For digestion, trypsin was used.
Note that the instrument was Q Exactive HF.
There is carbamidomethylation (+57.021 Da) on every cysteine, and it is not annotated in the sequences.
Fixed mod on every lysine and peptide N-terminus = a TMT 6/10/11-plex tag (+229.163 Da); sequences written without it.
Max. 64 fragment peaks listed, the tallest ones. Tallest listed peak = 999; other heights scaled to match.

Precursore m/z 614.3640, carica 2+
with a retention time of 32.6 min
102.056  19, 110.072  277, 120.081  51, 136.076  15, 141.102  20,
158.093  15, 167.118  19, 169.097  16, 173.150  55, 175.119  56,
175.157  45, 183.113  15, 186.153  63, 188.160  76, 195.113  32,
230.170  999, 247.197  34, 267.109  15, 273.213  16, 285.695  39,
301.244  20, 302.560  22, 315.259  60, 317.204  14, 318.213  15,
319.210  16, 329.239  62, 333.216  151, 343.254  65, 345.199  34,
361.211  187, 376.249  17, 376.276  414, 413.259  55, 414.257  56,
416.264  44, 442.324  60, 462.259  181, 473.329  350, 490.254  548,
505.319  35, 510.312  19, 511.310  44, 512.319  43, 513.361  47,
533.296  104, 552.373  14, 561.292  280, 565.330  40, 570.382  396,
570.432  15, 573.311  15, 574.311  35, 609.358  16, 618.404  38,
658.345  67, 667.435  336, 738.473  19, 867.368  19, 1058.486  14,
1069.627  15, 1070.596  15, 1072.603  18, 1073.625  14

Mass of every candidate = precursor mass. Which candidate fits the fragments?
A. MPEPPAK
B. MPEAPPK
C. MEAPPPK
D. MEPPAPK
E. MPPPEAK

C, i.e. MEAPPPK.

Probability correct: 99%
Peak annotations:
  376.28 y1
  473.33 y2
  570.38 y3
  667.44 y4
  738.47 y5
  361.21 b1
  490.25 b2
  561.29 b3
  658.35 b4
  552.37 y3-H2O
  333.22 a1
  462.26 a2
  533.30 a3
  141.10 int AP-CO
  167.12 int PP-CO
  169.10 int AP
  195.11 int PP
  102.06 immonium E
  230.17 whole tag